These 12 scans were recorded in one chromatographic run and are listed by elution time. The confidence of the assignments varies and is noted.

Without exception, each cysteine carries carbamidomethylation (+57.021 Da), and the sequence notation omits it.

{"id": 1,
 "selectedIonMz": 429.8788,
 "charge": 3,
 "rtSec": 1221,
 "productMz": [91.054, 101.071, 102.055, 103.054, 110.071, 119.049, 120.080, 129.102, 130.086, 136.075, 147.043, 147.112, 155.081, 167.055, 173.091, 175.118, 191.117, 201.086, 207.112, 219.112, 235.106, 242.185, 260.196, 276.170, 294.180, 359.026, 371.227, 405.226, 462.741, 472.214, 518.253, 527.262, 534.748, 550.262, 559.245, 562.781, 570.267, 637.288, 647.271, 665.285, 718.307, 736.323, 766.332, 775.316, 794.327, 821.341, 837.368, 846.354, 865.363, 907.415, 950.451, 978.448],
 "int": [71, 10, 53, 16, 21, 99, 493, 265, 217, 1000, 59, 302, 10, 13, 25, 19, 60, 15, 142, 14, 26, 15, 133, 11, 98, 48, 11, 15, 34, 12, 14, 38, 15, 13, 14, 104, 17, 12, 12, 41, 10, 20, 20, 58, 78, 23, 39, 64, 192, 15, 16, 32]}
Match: YAEDRYTEIK
Conf.: almost certain
Other candidates: -
Error: +0.2 ppm
Intensity explained: 59%
Bonds covered: 6 of 9
Observed mass: 1286.615 Da
What each peak is: 147.112 is y1 +K, 260.196 is y2 +I, 405.226 is y6(2+), 462.741 is y7(2+) +D, 527.262 is y8(2+) +E, 562.781 is y9(2+) +A, 235.106 is b2 +YA, 129.102 is y1-H2O, 130.086 is y1-NH3, 242.185 is y2-H2O, 371.227 is y3-H2O, 518.253 is y8-H2O(2+), 207.112 is a2, 173.091 is int(AE-CO), 201.086 is int(AE), 472.214 is int(AEDR), 550.262 is int(RYTE), 102.055 is imm(E), 136.075 is imm(Y)

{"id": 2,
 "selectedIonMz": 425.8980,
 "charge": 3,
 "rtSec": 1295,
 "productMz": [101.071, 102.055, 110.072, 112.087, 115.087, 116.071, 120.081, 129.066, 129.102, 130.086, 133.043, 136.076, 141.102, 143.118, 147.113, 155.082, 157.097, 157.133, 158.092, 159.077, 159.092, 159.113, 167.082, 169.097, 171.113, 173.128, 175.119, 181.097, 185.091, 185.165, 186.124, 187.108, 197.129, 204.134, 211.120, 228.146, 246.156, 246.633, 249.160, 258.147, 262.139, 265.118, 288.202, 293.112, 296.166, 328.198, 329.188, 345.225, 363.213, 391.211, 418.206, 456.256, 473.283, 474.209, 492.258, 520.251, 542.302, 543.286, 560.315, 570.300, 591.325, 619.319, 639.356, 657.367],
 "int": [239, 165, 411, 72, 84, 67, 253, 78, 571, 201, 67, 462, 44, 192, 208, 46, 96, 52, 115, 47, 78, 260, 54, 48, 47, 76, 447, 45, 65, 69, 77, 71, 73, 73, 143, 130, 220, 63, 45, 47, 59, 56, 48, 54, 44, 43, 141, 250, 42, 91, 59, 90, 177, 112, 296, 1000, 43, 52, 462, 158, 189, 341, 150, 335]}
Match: ARYEVPSQGIR
Conf.: almost certain
Other candidates: -
Error: -0.8 ppm
Intensity explained: 62%
Bonds covered: 9 of 10
Observed mass: 1274.672 Da
What each peak is: 175.119 is y1 +R, 288.202 is y2 +I, 345.225 is y3 +G, 473.283 is y4 +Q, 560.315 is y5 +S, 657.367 is y6 +P, 329.188 is y6(2+), 228.146 is b2 +AR, 391.211 is b3 +Y, 520.251 is b4 +E, 619.319 is b5 +V, 158.092 is y1-NH3, 328.198 is y3-NH3, 456.256 is y4-NH3, 542.302 is y5-H2O, 543.286 is y5-NH3, 639.356 is y6-H2O, 211.120 is b2-NH3, 363.213 is a3, 492.258 is a4, 591.325 is a5, 143.118 is int(GI-CO), 157.097 is int(PS-CO), 167.082 is int(PS-H2O), 171.113 is int(GI), 185.091 is int(PS), 197.129 is int(VP), 265.118 is int(YE-CO), 293.112 is int(YE), 101.071 is imm(Q), 102.055 is imm(E), 112.087 is imm(R-NH3), 136.076 is imm(Y)

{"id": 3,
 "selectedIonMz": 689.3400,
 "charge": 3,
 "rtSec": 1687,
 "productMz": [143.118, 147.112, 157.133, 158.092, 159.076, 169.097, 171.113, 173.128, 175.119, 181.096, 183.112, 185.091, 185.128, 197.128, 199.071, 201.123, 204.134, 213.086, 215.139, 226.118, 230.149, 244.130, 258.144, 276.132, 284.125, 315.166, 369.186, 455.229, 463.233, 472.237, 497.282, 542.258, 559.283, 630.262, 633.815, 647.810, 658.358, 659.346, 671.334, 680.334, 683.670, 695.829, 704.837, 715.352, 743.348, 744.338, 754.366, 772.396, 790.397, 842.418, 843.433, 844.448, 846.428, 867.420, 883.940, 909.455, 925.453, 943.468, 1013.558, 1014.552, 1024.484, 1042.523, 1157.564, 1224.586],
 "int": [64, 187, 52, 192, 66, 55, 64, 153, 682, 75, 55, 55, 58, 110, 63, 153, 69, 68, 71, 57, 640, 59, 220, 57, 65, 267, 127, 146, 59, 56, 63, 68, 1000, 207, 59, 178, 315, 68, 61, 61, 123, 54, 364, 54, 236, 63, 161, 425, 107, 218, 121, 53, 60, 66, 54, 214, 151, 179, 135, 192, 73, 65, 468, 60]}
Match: RPDCTLVTVDHNVPTADR
Conf.: almost certain
Other candidates: -
Error: -1.4 ppm
Intensity explained: 67%
Bonds covered: 12 of 17
Observed mass: 2064.998 Da
What each peak is: 175.119 is y1 +R, 181.096 is y3(2+) +AD, 559.283 is y5 +PT, 658.358 is y6 +V, 772.396 is y7 +N, 909.455 is y8 +H, 455.229 is y8(2+), 1024.484 is y9 +D, 1224.586 is y11 +TV, 369.186 is b3 +RPD, 630.262 is b5 +CT, 743.348 is b6 +L, 842.418 is b7 +V, 943.468 is b8 +T, 472.237 is b8(2+), 1042.523 is b9 +V, 1157.564 is b10 +D, 647.810 is b11(2+) +H, 704.837 is b12(2+) +N, 754.366 is b13(2+) +V, 158.092 is y1-NH3, 542.258 is y5-NH3, 925.453 is b8-H2O, 463.233 is b8-H2O(2+), 695.829 is b12-H2O(2+), 715.352 is a6, 683.670 is precursor-NH3(3+), 173.128 is int(VT-CO), 183.112 is int(VT-H2O), 185.091 is int(PD-CO), 197.128 is int(VP), 201.123 is int(VT), 213.086 is int(PD), 215.139 is int(TL)

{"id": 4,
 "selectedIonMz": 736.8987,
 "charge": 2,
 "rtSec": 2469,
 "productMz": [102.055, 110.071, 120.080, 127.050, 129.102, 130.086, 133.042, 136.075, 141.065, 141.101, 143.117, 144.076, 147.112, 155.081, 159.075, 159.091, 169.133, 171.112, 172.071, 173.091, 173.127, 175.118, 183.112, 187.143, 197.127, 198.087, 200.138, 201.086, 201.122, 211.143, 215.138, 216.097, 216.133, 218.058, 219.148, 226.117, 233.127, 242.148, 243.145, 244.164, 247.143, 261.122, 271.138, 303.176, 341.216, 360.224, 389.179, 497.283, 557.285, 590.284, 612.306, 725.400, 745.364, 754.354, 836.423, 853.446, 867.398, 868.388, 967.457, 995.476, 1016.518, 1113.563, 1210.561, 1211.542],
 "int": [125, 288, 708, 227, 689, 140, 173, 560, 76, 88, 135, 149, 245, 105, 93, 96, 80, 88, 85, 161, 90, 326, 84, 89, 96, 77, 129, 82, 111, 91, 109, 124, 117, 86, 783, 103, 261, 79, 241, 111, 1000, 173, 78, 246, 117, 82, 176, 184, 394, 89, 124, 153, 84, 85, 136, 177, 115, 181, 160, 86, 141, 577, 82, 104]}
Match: VFIPYQIDHNVK
Conf.: almost certain
Other candidates: -
Error: +0.3 ppm
Intensity explained: 59%
Bonds covered: 9 of 11
Observed mass: 1471.783 Da
What each peak is: 147.112 is y1 +K, 497.283 is y4 +HNV, 612.306 is y5 +D, 725.400 is y6 +I, 853.446 is y7 +Q, 1016.518 is y8 +Y, 247.143 is b2 +VF, 360.224 is b3 +I, 1113.563 is b9, 557.285 is b9(2+), 129.102 is y1-H2O, 130.086 is y1-NH3, 836.423 is y7-NH3, 1210.561 is b10-NH3, 219.148 is a2, 211.143 is int(IP), 233.127 is int(PY-CO), 242.148 is int(QI), 261.122 is int(PY), 389.179 is int(PYQ), 110.071 is imm(H), 120.080 is imm(F), 136.075 is imm(Y)

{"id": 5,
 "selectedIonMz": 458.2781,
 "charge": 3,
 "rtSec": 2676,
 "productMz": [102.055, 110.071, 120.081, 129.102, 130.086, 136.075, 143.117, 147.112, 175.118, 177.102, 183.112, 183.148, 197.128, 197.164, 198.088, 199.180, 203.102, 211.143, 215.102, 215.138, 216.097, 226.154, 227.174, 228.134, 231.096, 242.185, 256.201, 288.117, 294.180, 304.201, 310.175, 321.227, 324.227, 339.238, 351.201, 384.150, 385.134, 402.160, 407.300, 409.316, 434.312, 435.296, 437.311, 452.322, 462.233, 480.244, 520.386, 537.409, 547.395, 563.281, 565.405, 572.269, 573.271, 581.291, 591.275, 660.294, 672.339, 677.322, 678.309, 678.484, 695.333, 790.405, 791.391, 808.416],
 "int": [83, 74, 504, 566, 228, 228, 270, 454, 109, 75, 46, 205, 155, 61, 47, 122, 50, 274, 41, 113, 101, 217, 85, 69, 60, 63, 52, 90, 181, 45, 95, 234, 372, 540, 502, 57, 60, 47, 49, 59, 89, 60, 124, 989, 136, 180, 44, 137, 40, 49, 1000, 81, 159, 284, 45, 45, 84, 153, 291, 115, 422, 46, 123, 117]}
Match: KPILILNTEGFK
Conf.: almost certain
Other candidates: -
Error: -0.1 ppm
Intensity explained: 82%
Bonds covered: 10 of 11
Observed mass: 1371.812 Da
What each peak is: 147.112 is y1 +K, 294.180 is y2 +F, 351.201 is y3 +G, 480.244 is y4 +E, 581.291 is y5 +T, 695.333 is y6 +N, 808.416 is y7 +L, 226.154 is b2 +KP, 339.238 is b3 +I, 452.322 is b4 +L, 565.405 is b5 +I, 678.484 is b6 +L, 129.102 is y1-H2O, 130.086 is y1-NH3, 462.233 is y4-H2O, 563.281 is y5-H2O, 677.322 is y6-H2O, 678.309 is y6-NH3, 790.405 is y7-H2O, 791.391 is y7-NH3, 321.227 is b3-H2O, 434.312 is b4-H2O, 435.296 is b4-NH3, 547.395 is b5-H2O, 537.409 is a5, 183.148 is int(PI-CO), 198.088 is int(NT-H2O), 199.180 is int(IL-CO), 203.102 is int(TE-CO), 211.143 is int(PI), 216.097 is int(NT), 227.174 is int(IL), 228.134 is int(LN), 231.096 is int(TE), 288.117 is int(TEG), 324.227 is int(PIL), 402.160 is int(NTEG), 437.311 is int(PILI), 102.055 is imm(E), 120.081 is imm(F)

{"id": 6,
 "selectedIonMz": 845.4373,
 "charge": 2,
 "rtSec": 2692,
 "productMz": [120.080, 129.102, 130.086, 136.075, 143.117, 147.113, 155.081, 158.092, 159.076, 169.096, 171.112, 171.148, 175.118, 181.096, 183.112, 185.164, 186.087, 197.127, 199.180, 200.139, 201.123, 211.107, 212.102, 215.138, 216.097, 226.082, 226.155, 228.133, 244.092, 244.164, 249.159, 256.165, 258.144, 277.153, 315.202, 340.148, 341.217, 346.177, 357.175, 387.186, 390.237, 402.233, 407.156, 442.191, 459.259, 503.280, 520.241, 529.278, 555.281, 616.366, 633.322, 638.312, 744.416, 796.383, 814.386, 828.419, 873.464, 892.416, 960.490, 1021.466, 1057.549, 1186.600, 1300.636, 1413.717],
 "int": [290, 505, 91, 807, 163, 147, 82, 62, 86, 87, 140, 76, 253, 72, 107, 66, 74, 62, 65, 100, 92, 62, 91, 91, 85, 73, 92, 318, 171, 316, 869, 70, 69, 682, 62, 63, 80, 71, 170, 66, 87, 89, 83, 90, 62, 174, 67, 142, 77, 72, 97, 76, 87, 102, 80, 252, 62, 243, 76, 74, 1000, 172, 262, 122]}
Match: YLLNEPSEQLTSAPK
Conf.: almost certain
Other candidates: -
Error: -1.2 ppm
Intensity explained: 70%
Bonds covered: 13 of 14
Observed mass: 1688.860 Da
What each peak is: 147.113 is y1 +K, 244.164 is y2 +P, 315.202 is y3 +A, 402.233 is y4 +S, 503.280 is y5 +T, 616.366 is y6 +L, 744.416 is y7 +Q, 873.464 is y8 +E, 960.490 is y9 +S, 1057.549 is y10 +P, 529.278 is y10(2+), 1186.600 is y11 +E, 1300.636 is y12 +N, 1413.717 is y13 +L, 277.153 is b2 +YL, 390.237 is b3 +L, 633.322 is b5 +NE, 129.102 is y1-H2O, 130.086 is y1-NH3, 226.155 is y2-H2O, 249.159 is a2, 159.076 is int(SA), 169.096 is int(AP), 197.127 is int(LT-H2O), 200.139 is int(LN-CO), 215.138 is int(LT), 216.097 is int(NE-CO), 226.082 is int(NE-H2O), 228.133 is int(LN), 244.092 is int(NE), 341.217 is int(LLN), 357.175 is int(LNE), 442.191 is int(PSEQ), 136.075 is imm(Y)

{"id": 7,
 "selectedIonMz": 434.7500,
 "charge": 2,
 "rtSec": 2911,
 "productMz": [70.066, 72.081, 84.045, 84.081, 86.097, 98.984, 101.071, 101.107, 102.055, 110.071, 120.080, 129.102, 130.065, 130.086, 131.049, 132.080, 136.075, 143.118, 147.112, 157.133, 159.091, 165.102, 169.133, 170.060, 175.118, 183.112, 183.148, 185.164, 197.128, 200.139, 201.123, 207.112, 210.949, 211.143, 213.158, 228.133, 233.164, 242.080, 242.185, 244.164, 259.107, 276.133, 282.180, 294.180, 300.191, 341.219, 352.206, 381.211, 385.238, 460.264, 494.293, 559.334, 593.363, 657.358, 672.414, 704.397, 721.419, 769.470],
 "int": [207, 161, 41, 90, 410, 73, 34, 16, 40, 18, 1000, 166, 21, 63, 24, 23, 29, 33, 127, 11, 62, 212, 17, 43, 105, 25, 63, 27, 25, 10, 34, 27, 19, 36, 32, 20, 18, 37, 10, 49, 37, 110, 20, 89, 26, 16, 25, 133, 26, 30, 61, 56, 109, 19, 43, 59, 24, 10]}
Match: FQVLSFK
Conf.: almost certain
Other candidates: -
Error: +0.0 ppm
Intensity explained: 68%
Bonds covered: 6 of 6
Observed mass: 867.485 Da
What each peak is: 147.112 is y1 +K, 294.180 is y2 +F, 381.211 is y3 +S, 494.293 is y4 +L, 593.363 is y5 +V, 721.419 is y6 +Q, 276.133 is b2 +FQ, 129.102 is y1-H2O, 130.086 is y1-NH3, 704.397 is y6-NH3, 352.206 is y6-H2O(2+), 259.107 is b2-NH3, 183.112 is int(LS-H2O), 185.164 is int(VL-CO), 200.139 is int(QV-CO), 201.123 is int(LS), 213.158 is int(VL), 228.133 is int(QV), 282.180 is int(VLS-H2O), 300.191 is int(VLS), 341.219 is int(QVL), 72.081 is imm(V), 84.045 is imm(Q-NH3), 84.081 is imm(K-NH3), 86.097 is imm(L/I), 101.071 is imm(Q), 101.107 is imm(K), 120.080 is imm(F)
Further peaks fit a co-eluting peptide: VPLVWVR, charge 2, m/z 434.77; its peaks: 175.118 is y1, 197.128 is b2, 460.264 is y3, 559.334 is y4, 672.414 is y5, 769.470 is y6

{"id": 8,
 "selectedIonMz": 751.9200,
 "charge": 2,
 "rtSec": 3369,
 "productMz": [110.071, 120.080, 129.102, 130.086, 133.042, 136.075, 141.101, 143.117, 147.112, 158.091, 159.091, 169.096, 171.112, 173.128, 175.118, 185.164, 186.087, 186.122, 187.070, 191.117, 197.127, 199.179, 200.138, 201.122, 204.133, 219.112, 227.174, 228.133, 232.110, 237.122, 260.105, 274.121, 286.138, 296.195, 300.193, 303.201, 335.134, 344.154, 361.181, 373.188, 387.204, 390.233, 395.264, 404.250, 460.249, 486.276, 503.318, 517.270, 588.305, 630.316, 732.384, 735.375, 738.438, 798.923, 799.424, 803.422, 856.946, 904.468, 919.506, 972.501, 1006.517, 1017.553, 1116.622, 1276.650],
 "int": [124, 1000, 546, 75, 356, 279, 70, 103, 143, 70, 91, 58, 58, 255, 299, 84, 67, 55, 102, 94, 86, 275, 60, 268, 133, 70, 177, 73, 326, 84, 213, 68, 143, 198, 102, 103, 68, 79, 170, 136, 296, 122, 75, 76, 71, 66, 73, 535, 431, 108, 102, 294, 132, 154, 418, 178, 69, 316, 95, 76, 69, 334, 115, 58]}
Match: LLCVLTANDLSGVK
Conf.: almost certain
Other candidates: -
Error: +5.3 ppm
Intensity explained: 32%
Bonds covered: 10 of 13
Observed mass: 1501.825 Da
What each peak is: 147.112 is y1 +K, 303.201 is y3 +GV, 390.233 is y4 +S, 503.318 is y5 +L, 732.384 is y7 +ND, 803.422 is y8 +A, 904.468 is y9 +T, 1017.553 is y10 +L, 1116.622 is y11 +V, 1276.650 is y12 +C, 227.174 is b2 +LL, 387.204 is b3 +C, 486.276 is b4 +V, 129.102 is y1-H2O, 130.086 is y1-NH3, 630.316 is y12-NH3(2+), 199.179 is a2, 373.188 is int(LCV), 133.042 is imm(C(cam))

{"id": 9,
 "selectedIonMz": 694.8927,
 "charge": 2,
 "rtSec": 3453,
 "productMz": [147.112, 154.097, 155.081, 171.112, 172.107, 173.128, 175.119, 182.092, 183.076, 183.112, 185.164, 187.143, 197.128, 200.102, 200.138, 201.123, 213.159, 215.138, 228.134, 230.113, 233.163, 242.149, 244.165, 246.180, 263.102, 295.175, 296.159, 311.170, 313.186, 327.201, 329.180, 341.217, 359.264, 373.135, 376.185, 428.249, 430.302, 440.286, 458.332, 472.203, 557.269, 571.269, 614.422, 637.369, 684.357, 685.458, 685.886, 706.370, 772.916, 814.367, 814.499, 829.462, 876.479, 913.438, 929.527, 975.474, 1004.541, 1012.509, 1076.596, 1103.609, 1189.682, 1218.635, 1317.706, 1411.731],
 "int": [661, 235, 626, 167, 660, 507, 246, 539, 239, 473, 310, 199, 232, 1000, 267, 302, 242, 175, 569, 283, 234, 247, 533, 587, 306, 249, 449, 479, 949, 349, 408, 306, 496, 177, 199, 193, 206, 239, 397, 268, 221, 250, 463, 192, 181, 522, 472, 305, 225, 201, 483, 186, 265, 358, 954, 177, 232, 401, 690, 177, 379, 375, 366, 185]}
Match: QALFDEAGVVIVK
Conf.: almost certain
Other candidates: -
Error: -0.2 ppm
Intensity explained: 58%
Bonds covered: 10 of 12
Observed mass: 1387.771 Da
What each peak is: 147.112 is y1 +K, 246.180 is y2 +V, 359.264 is y3 +I, 458.332 is y4 +V, 614.422 is y6 +GV, 685.458 is y7 +A, 814.499 is y8 +E, 929.527 is y9 +D, 1076.596 is y10 +F, 1189.682 is y11 +L, 200.102 is b2 +QA, 313.186 is b3 +L, 182.092 is b2-H2O, 183.076 is b2-NH3, 295.175 is b3-H2O, 296.159 is b3-NH3, 557.269 is b5-H2O, 814.367 is b8-H2O, 913.438 is b9-H2O, 1012.509 is b10-H2O, 172.107 is a2, 685.886 is precursor-H2O(2+), 185.164 is int(VI-CO), 213.159 is int(VI), 228.134 is int(AGV), 263.102 is int(FD), 327.201 is int(AGVV), 373.135 is int(DEAG), 376.185 is int(LFD)
Further peaks fit a co-eluting peptide: VTQVIGAVVDVQFDEKLPK, charge 3, m/z 695.73; its peaks: 201.123 is b2, 244.165 is y2, 329.180 is b3, 428.249 is b4, 876.479 is y7, 1004.541 is y8, 1103.609 is y9, 1218.635 is y10, 1317.706 is y11

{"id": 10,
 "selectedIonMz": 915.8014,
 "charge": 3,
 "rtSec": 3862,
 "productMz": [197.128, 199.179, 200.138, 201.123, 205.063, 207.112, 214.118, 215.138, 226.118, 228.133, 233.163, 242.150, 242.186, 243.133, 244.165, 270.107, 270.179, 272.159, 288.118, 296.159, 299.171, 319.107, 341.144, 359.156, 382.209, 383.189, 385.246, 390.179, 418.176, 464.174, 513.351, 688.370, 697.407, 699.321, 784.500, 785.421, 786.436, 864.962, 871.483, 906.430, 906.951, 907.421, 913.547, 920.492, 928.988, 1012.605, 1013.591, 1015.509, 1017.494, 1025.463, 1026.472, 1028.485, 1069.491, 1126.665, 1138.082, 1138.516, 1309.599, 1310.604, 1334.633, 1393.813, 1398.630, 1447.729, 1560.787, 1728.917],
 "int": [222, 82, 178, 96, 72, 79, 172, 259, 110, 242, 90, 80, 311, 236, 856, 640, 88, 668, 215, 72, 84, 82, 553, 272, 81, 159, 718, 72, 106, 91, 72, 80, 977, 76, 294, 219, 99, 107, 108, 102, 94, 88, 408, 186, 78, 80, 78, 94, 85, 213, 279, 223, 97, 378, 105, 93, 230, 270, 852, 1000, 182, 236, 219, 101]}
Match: DATALGM[Oxidation]NVQGYDPGLNVESALKLPR
Conf.: highly likely
Other candidates: -
Error: +0.7 ppm
Intensity explained: 45%
Bonds covered: 10 of 25
Observed mass: 2744.382 Da
What each peak is: 513.351 is y4, 784.500 is y7 +SAL, 913.547 is y8 +E, 1012.605 is y9 +V, 1126.665 is y10 +N, 1393.813 is y13 +PGL, 697.407 is y13(2+), 1728.917 is y16 +GYD, 864.962 is y16(2+), 928.988 is y17(2+) +Q, 288.118 is b3 +DAT, 359.156 is b4 +A, 920.492 is y17-NH3(2+), 270.107 is b3-H2O, 341.144 is b4-H2O, 242.150 is int(ALG), 272.159 is int(SAL), 319.107 is int(GM[Oxidation]N), 382.209 is int(PGLN), 383.189 is int(DPGL), 418.176 is int(GM[Oxidation]NV), 464.174 is int(QGYD)

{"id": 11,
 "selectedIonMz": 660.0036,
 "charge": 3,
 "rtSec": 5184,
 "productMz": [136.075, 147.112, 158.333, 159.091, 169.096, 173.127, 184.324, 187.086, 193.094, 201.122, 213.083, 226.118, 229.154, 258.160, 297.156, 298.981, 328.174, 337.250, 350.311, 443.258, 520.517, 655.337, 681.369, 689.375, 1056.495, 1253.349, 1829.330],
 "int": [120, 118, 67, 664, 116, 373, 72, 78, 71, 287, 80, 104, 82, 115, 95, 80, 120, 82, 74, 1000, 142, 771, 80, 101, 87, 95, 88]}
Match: TVDFLESFVWVPDPAGAK
Conf.: about even
Other candidates: -
Observed mass: 1976.989 Da
What each peak is: 147.112 is y1 +K, 443.258 is y5, 655.337 is y7 +PD, 328.174 is y7(2+), 201.122 is b2 +TV, 173.127 is a2, 169.096 is int(PA), 226.118 is int(PAG), 297.156 is int(PAGA), 159.091 is imm(W)

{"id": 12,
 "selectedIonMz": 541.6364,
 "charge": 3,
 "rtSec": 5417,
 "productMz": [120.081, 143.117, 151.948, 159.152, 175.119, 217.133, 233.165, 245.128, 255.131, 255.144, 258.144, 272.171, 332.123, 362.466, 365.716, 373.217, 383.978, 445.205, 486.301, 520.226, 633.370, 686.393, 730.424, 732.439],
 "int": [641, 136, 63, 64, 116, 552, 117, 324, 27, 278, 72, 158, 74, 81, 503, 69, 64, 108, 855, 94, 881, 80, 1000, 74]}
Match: IFDFSLGIPFITPR
Conf.: highly likely
Other candidates: -
Error: +0.3 ppm
Intensity explained: 87%
Bonds covered: 6 of 13
Observed mass: 1621.887 Da
What each peak is: 175.119 is y1 +R, 272.171 is y2 +P, 373.217 is y3 +T, 486.301 is y4 +I, 633.370 is y5 +F, 730.424 is y6 +P, 365.716 is y6(2+), 255.144 is y2-NH3, 233.165 is a2, 217.133 is int(PF-CO), 245.128 is int(PF), 258.144 is int(SLG), 120.081 is imm(F)

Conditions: Species: Phaeodactylum tricornutum. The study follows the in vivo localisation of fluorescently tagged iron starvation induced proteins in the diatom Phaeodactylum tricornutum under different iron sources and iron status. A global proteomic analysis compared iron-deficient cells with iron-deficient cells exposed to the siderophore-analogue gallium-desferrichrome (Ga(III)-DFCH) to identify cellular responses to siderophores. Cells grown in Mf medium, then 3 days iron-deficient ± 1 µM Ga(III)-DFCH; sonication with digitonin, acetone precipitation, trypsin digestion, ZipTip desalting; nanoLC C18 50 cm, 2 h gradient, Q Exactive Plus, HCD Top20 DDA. Recorded for this sample: material: cells. The peptides come from proteins digested with trypsin. Instrument used: Q Exactive Plus.